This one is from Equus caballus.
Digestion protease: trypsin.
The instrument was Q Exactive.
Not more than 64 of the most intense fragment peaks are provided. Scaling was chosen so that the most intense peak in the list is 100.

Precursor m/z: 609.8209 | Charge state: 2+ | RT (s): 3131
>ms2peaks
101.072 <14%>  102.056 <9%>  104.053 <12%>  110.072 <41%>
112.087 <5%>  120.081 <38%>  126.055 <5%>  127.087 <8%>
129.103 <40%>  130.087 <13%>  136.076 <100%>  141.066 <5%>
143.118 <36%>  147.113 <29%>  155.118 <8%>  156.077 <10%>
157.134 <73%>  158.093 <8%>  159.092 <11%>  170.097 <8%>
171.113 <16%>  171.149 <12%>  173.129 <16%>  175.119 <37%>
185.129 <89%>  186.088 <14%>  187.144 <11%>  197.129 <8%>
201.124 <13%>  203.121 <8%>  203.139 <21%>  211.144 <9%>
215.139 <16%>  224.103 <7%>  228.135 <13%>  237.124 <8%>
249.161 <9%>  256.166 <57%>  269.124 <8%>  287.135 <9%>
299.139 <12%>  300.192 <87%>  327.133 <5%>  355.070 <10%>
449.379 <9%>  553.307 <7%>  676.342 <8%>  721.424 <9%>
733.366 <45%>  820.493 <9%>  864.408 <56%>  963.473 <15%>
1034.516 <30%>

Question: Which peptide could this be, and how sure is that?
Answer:
#1 ALAVMGC(cam)EVLR [firm]

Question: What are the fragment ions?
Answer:
102.056	immonium E
104.053	immonium M
112.087	immonium R-NH3
157.134	a2
158.093	y1-NH3
175.119	y1
185.129	b2
256.166	b3
676.342	y5
733.366	y6
864.408	y7
963.473	y8
1034.516	y9

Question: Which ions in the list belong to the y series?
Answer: y1, y5, y6, y7, y8 and y9.

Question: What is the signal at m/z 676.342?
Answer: Identity of m/z 676.342: y5 - the last 5 residues (CEVLR), charge 1+.

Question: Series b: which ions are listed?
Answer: b2 and b3.